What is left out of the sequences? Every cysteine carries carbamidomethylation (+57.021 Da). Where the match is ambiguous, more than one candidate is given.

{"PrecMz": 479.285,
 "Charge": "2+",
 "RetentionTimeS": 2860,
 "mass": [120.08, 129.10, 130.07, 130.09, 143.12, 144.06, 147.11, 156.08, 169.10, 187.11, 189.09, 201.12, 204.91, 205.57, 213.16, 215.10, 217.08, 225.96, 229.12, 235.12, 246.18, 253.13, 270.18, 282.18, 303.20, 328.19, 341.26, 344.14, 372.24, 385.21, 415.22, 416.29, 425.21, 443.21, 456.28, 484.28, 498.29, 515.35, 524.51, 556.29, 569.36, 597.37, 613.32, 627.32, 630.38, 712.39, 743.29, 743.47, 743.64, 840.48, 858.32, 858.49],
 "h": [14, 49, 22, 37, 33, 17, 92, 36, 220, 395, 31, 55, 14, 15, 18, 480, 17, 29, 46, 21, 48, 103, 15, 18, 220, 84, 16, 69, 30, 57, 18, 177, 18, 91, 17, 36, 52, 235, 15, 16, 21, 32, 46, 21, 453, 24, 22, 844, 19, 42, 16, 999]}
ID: VDLDVLGVK (99%)
Share of listed intensity explained: 83%
Backbone bonds with an ion: 8 of 8
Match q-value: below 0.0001
Observed mass: 956.555 Da
Annotation:
129.10 → y1-H2O+
130.09 → y1-NH3+
147.11 → y1+
187.11 → a2+
201.12 → int(DL-CO)
213.16 → int(VL)
215.10 → b2+
229.12 → int(DL)
246.18 → y2+
270.18 → int(VLG)
303.20 → y3+
328.19 → b3+
344.14 → int(DLD)
372.24 → y7++
385.21 → int(DVLG)
415.22 → a4+
416.29 → y4+
425.21 → b4-H2O+
443.21 → b4+
515.35 → y5+
630.38 → y6+
712.39 → b7+
743.47 → y7+
840.48 → y8-H2O+
858.49 → y8+

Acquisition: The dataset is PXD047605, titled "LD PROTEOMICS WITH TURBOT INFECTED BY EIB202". The sample derives from Scophthalmus maximus. Conditions of this sample: material: liver lipid droplets; time: 48 hours post-injection; treatment: PBS injection (control). The proteins underwent trypsin digestion. The fragmentation method was HCD, and the measurements were made on Q Exactive HF.